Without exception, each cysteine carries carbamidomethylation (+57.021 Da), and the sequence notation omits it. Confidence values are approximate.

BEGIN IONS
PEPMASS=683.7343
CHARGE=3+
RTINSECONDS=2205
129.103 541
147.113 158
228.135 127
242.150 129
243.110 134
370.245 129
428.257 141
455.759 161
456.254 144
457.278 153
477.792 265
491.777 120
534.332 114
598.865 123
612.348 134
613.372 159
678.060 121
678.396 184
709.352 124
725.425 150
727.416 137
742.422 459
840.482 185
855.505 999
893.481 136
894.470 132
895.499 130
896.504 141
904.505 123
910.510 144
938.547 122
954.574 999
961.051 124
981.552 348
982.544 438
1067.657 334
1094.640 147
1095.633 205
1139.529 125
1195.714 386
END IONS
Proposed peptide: KLQNQLQ(+0.98)GAIVIERPNVK - fairly confident, 95%
PTMs: deamidation on Q7; Calculated mass: 2048.1742 Da; Error: +3.3 ppm; Bond coverage: 14 of 17; Protein: Vacuolar protein sorting-associated protein 4B (VPS4B, O75351); Measured neutral mass: 2048.181 Da; Stretches of unproven order: N4-Q5, P15-V17
What each peak is: y1-H2O 129.103, y1 147.113, int(LQ) 242.150, int(QN) 243.110, b3 370.245, y7++ 428.257, b8++ 456.254, y4 457.278, y8++ 477.792, y9++ 534.332, b5 612.348, y5 613.372, parent-NH3+++ 678.060, parent-NH3+++ isotope 678.396, b6 725.425, y6 742.422, y15++ 840.482, y7 855.505, b8-H2O 893.481, b8-NH3 894.470, y16-H2O++ 895.499, y16++ 904.505, y8 954.574, y17++ 961.051, b9 982.544, y9 1067.657, y11 1195.714

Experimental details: The sample comes from Homo sapiens. Digestion protease: trypsin. Note that fragmentation was by HCD.